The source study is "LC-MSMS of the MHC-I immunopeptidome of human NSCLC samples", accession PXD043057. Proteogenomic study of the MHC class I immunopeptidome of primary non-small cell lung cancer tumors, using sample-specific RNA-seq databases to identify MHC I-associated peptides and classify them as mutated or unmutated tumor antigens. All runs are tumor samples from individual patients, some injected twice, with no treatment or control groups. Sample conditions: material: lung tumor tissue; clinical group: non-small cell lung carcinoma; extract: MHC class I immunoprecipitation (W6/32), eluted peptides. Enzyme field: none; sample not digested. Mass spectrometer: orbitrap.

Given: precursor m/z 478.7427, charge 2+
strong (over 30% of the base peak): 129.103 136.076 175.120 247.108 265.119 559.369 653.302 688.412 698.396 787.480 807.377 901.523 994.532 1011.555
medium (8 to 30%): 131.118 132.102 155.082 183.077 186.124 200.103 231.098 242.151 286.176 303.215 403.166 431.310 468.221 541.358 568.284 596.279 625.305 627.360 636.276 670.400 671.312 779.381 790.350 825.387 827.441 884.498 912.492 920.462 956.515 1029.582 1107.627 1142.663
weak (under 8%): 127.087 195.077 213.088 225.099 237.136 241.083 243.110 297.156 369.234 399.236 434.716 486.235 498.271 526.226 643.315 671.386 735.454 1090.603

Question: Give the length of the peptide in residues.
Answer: 9 residues in total.

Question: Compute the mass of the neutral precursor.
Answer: First m/z − 1.00728, then × 2: 955.471 Da.

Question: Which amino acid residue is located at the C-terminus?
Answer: Leucine or isoleucine (L/I)

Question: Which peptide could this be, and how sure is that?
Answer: EEARQGPGL
Confidence: 99%
Alternative assignments: none

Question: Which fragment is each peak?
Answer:
mz,ion
132.102,y1
286.176,y3
627.360,y6
698.396,y7
827.441,y8
486.235,b4
671.312,b6
825.387,b8
241.083,b2-H2O
468.221,b4-H2O
596.279,b5-H2O
653.302,b6-H2O
807.377,b8-H2O
231.098,a2
643.315,a6

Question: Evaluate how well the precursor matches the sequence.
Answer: Calculation gives m/z 478.7434, hence an error of -1.5 ppm.

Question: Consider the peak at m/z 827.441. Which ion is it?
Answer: Ion: y8. m/z: 827.441. Corresponds to the last 8 residues (EARQGPGL), charge 1+.